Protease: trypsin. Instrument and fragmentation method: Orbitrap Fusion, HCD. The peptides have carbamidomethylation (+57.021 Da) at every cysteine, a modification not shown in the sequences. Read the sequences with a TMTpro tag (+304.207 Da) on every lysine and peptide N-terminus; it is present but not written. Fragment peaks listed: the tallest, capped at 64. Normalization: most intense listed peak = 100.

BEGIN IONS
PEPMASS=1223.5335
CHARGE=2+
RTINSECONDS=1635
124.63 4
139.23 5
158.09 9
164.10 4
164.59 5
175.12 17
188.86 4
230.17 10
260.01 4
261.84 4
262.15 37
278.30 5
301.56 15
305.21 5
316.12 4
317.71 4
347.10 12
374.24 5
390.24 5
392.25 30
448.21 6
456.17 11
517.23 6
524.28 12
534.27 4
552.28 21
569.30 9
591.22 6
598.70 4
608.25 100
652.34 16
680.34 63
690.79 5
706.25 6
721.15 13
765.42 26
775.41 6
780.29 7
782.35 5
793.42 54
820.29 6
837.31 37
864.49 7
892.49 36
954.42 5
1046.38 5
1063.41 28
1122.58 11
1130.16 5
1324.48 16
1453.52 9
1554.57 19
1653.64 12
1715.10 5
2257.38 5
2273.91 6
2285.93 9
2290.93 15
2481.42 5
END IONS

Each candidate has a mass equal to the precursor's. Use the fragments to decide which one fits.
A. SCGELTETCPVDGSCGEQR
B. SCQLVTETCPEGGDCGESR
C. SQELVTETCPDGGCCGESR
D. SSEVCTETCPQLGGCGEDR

Choice B (SCQLVTETCPEGGDCGESR). Matched b and y ions by option: 3 for A, 17 for B, 5 for C and 2 for D.

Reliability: 0.99
Matched peaks: y1 = 175.12, y2 = 262.15, y4 = 448.21, y5 = 608.25, y7 = 780.29, y8 = 837.31, y10 = 1063.41, y12 = 1324.48, y13 = 1453.52, y14 = 1554.57, y15 = 1653.64, b1 = 392.25, b2 = 552.28, b3 = 680.34, b4 = 793.42, b5 = 892.49, b7 = 1122.58, y1-NH3 = 158.09, y5-NH3 = 591.22, y6-NH3 = 706.25, y8-NH3 = 820.29, y10-NH3 = 1046.38, b2-H2O = 534.27, b4-H2O = 775.41, a2 = 524.28, a3 = 652.34, a4 = 765.42, a5 = 864.49, internal CGE = 347.10, internal PEGGD = 456.17, cleaved tag = 305.21